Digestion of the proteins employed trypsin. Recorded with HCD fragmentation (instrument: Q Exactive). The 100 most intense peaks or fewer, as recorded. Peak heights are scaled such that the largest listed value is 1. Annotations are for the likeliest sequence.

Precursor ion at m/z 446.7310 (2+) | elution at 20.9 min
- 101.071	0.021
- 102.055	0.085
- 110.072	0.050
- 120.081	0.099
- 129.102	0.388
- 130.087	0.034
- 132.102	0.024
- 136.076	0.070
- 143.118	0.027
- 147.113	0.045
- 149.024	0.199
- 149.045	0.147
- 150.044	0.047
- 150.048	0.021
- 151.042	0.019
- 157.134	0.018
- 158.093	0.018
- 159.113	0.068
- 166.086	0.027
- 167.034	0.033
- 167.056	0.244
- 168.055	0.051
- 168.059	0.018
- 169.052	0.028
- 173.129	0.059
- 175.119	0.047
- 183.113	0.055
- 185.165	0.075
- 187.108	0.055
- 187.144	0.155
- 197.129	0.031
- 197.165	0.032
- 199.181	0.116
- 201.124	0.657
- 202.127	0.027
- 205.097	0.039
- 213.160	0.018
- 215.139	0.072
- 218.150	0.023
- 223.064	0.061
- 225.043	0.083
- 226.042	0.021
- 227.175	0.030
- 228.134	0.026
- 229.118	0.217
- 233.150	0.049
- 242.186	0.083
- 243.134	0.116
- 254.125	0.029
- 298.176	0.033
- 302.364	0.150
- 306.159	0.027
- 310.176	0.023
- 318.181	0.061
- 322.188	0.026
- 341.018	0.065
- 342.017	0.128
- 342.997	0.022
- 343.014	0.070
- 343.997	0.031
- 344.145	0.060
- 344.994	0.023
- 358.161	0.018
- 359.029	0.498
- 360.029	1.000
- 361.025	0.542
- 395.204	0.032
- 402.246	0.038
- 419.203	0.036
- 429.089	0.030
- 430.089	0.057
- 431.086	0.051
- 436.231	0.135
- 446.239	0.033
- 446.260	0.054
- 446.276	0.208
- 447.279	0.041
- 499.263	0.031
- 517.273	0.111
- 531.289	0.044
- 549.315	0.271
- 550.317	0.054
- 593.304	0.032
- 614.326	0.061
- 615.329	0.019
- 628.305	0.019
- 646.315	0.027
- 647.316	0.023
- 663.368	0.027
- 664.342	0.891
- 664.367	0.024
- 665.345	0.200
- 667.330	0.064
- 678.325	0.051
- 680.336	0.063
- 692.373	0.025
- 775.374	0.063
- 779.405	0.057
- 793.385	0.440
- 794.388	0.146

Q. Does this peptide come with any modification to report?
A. No modification to report.

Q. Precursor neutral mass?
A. With 1.00728 as the proton mass, (m/z − 1.00728) × 2 = 891.447 Da.

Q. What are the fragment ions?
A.
- y1 +F, 166.086
- y2 +R, 322.188
- y3 +N, 436.231
- y4 +I, 549.315
- y5 +D, 664.342
- y6 +E, 793.385
- b2 +VE, 229.118
- b3 +D, 344.145
- y3-NH3, 419.203
- y6-H2O, 775.374
- a2, 201.124
- internal-EDI, 358.161
- internal-DINR, 499.263
- Imm-E, 102.055
- Imm-F, 120.081
- a2 isotope, 202.127
- y4 isotope, 550.317
- y5 isotope, 665.345
- y6 isotope, 794.388

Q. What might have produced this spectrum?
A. VEDINRF - secure, 99%